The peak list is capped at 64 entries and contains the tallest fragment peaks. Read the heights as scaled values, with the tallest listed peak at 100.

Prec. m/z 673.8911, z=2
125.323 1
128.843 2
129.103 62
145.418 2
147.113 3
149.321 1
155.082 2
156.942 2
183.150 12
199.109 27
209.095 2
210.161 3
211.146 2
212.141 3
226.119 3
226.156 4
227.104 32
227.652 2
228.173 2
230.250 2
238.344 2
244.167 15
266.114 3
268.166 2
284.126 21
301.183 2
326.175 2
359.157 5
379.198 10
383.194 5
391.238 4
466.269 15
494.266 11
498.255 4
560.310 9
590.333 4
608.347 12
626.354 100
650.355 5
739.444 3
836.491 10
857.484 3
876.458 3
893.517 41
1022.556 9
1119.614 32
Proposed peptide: KVPEGPIPPSTPK, 0.99
Modifications: none | Chemical formula: C62H103N15O18 | Theoretical neutral mass: 1345.7606 Da | Error: +5.3 ppm | From protein: Beta-galactosidase (GLB1, P16278) | Observed mass: 1345.768 Da | Order not shown by the fragments: K1-V2, P8-T11
What each peak is: 147.113 y1 +K, 244.167 y2 +P, 626.354 y6, 739.444 y7 +I, 836.491 y8 +P, 893.517 y9 +G, 1022.556 y10 +E, 1119.614 y11 +P, 560.310 y11^2, 228.173 b2 +KV, 608.347 b6, 129.103 y1-H2O, 226.156 y2-H2O, 210.161 b2-H2O, 211.146 b2-NH3, 494.266 b5-NH3, 590.333 b6-H2O, 155.082 int(GP), 199.109 int(TP), 209.095 int(PE-H2O), 227.104 int(PE), 266.114 int(PEG-H2O), 268.166 int(GPI), 284.126 int(PEG), 326.175 int(VPE), 383.194 int(VPEG)

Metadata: This sample is of Homo sapiens origin. Tandem mass spectra were obtained by HCD.